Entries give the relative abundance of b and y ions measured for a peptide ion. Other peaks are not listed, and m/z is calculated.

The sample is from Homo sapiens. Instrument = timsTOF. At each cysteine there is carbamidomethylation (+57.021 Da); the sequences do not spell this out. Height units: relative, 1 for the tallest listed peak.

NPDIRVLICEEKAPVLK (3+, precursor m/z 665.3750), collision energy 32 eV
-----
m/z 404.7374 (1.000) [b(7)++]
m/z 348.1954 (0.655) [b(6)++]
m/z 695.3835 (0.634) [b(6)]
m/z 921.5516 (0.479) [b(8)]
m/z 670.3373 (0.465) [b(11)++]
m/z 461.2794 (0.430) [b(8)++]
m/z 541.2948 (0.303) [b(9)++]
m/z 1186.6500 (0.303) [y(10)]
m/z 1299.7341 (0.260) [y(11)]
m/z 808.4676 (0.239) [b(7)]
-----

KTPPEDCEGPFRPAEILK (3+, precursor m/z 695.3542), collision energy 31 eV
-----
m/z 564.3322 (1.000) [y(10)++]
m/z 927.9564 (0.910) [y(16)++]
m/z 879.4300 (0.811) [y(15)++]
m/z 969.4749 (0.802) [b(17)++]
m/z 230.1499 (0.729) [b(2)]
m/z 912.9329 (0.694) [b(16)++]
m/z 1070.6357 (0.622) [y(9)]
m/z 766.3823 (0.496) [y(13)++]
m/z 978.4802 (0.496) [y(17)++]
m/z 830.9036 (0.387) [y(14)++]
m/z 957.3983 (0.387) [b(8)]
-----

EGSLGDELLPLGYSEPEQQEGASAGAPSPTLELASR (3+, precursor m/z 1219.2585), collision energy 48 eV
-----
m/z 914.4465 (1.000) [b(9)]
m/z 1070.5841 (0.691) [y(10)]
m/z 1371.6644 (0.568) [y(27)++]
m/z 886.4993 (0.562) [y(8)]
m/z 1113.0377 (0.531) [y(22)++]
m/z 635.3435 (0.438) [y(13)++]
m/z 1560.7428 (0.426) [b(15)]
m/z 575.3148 (0.389) [y(5)]
m/z 1124.5834 (0.370) [b(11)]
m/z 1344.6682 (0.370) [b(13)]
m/z 1156.5537 (0.358) [y(23)++]
m/z 807.4101 (0.302) [y(17)++]
m/z 1048.5164 (0.278) [y(21)++]
m/z 1011.4993 (0.265) [b(10)]
m/z 1484.7704 (0.259) [y(16)]
m/z 801.3625 (0.241) [b(8)]
m/z 688.2784 (0.235) [b(7)]
m/z 1269.6797 (0.235) [y(13)]
m/z 1198.6426 (0.074) [y(12)]
m/z 789.4465 (0.056) [y(7)]
-----

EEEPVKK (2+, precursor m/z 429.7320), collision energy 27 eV
-----
m/z 712.3512 (1.000) [b(6)]
m/z 471.3289 (0.649) [y(4)]
m/z 729.4141 (0.516) [y(6)]
m/z 374.2762 (0.471) [y(3)]
m/z 275.2078 (0.253) [y(2)]
m/z 584.2562 (0.164) [b(5)]
m/z 600.3715 (0.151) [y(5)]
-----